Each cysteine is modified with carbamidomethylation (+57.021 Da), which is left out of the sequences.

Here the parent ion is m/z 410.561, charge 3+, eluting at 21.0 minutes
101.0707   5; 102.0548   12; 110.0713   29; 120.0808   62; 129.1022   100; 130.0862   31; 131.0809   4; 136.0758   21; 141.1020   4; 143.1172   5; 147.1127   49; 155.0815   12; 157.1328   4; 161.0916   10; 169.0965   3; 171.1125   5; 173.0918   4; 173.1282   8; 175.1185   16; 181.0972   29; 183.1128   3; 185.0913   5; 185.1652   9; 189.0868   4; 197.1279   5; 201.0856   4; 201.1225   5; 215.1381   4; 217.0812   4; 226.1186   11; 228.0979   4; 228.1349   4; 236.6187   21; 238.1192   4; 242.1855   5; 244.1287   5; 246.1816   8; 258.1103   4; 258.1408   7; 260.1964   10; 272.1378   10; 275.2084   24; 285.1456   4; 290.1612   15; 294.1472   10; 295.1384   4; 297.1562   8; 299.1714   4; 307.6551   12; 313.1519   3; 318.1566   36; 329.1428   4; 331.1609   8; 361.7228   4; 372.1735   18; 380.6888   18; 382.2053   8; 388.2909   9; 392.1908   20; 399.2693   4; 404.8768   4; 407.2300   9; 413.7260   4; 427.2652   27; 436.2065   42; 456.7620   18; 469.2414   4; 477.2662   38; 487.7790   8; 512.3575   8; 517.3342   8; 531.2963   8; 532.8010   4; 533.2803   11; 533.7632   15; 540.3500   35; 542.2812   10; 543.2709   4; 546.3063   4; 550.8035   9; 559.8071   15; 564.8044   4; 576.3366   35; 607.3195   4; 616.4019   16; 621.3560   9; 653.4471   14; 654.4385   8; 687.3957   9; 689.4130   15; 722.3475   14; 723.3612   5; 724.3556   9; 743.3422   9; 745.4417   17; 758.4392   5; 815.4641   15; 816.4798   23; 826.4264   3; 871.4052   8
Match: [+26.0157]-PGHPGAAEQLVK, strong, 85% or something unlisted, very weak, 15%
Calculated monoisotopic mass: 1228.6564 Da | Share of listed intensity explained: 43% | Cleavages seen: 10 of 11 | Residues whose order the peaks leave open: P1-G2
Matched peaks:
  129.1022 y1-H2O
  147.1127 y1
  436.2065 b9^2
  318.1566 b3
  130.0862 y1-NH3
  110.0713 immonium H
  181.0972 b2
  236.6187 b5^2
  372.1735 b8^2
  456.7620 y9^2
  533.7632 b11-NH3^2
  815.4641 y8
  290.1612 a3
  307.6551 b7^2
  102.0548 immonium E
  533.2803 b11-H2O^2
  226.1186 internal PGA
  542.2812 b11^2
  272.1378 b6^2
  743.3422 b8
  687.3957 y6
  246.1816 y2
  297.1562 internal PGAA
  871.4052 b9
  101.0707 immonium Q
  758.4392 y7
  329.1428 internal AEQ
  543.2709 b6

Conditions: The sample: run type: standard; material: synthetic tryptic peptide pool. Run on Orbitrap Fusion ETD, fragmented with HCD. Source: synthetic peptides.